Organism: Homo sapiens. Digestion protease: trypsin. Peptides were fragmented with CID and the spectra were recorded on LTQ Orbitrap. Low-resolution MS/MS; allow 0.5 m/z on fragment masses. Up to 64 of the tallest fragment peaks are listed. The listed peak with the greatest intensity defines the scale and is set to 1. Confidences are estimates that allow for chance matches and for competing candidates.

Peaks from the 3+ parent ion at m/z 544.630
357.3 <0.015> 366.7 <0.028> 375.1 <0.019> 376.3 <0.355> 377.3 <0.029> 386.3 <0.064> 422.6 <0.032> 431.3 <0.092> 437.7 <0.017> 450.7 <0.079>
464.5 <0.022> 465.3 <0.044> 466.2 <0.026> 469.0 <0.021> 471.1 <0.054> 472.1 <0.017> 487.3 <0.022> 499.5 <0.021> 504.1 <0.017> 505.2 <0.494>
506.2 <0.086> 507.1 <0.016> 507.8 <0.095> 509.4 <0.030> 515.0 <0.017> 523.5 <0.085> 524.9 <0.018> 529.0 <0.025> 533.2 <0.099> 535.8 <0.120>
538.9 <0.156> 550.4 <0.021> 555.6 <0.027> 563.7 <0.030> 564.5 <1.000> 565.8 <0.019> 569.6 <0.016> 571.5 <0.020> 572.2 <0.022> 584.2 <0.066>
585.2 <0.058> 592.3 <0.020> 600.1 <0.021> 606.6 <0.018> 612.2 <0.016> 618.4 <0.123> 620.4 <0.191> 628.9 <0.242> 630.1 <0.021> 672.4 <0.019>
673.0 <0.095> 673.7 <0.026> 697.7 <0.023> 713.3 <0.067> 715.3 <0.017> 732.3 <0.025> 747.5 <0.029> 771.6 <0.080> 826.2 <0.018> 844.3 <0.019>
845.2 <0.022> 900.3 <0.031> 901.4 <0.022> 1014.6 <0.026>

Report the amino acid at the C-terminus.
Lysine, K.

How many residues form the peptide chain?
The peptide has 10 residues.

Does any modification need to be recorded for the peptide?
Yes, list a TMT 6/10/11-plex tag on the N-terminus and a TMT 6/10/11-plex tag on K10.

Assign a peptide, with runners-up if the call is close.
[TMT6plex]-SNPGWENLEK[TMT6plex] (0.99)

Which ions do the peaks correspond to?
564.5: b8²⁺
505.2: y2
376.3: y1
628.9: b9²⁺
538.9: precursor-H2O³⁺
618.4: y3
507.8: b7²⁺
431.3: b2 or y5²⁺
506.2: y2+i
450.7: b6²⁺
386.3: b5²⁺
900.3: b6
1014.6: b7
732.3: y4
487.3: y2-H2O
901.4: b6+i

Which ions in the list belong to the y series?
y1, y2, y3 and y4.

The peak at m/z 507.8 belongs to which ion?
You are looking at b7²⁺ at m/z 507.8, which corresponds to the first 7 residues (SNPGWEN), charge 2+.

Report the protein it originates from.
Bifunctional polynucleotide phosphatase/kinase (PNKP, Q96T60), residues 143 to 152.